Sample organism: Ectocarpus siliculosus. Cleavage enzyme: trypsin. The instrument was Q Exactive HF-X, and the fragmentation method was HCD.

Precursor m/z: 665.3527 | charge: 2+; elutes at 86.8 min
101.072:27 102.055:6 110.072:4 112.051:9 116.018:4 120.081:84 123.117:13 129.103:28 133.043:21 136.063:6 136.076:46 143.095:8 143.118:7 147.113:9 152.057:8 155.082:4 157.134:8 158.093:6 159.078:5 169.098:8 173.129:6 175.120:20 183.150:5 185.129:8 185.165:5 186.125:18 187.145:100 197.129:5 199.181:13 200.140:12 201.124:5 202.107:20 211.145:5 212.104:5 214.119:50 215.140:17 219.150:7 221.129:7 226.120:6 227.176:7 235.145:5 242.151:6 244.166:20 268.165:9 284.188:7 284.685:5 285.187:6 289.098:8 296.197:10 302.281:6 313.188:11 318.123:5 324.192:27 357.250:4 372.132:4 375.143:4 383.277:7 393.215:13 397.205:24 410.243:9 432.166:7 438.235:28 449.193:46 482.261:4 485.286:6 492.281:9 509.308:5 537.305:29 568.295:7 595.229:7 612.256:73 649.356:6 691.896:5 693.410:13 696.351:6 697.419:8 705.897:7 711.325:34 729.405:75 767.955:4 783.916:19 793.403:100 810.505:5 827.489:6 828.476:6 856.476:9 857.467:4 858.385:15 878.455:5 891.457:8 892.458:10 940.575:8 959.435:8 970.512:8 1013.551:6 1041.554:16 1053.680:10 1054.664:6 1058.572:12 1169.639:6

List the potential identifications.
* [Gln->pyro-Glu]-QLVNVPQFM[Oxidation]VR, 0.99

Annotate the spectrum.
101.07 imm(Q)
120.08 imm(F)
158.09 y1-NH3
175.12 y1
197.13 a2
296.20 a3
313.19 VNV internal
324.19 b3
397.21 y6²⁺
410.24 a4
438.24 b4
509.31 a5
537.31 b5
568.30 y4
696.35 y5
729.41 y6-CH4SO
793.40 y6
828.48 y7-CH4SO

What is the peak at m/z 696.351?
The peak at m/z 696.351 comes from y5, that is, the last 5 residues (QFMVR), charge 1+.

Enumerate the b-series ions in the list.
b3, b4 and b5.

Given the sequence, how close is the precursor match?
The calculated value is m/z 665.3528, and the resulting error is -0.2 ppm.

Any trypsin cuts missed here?
No site was missed.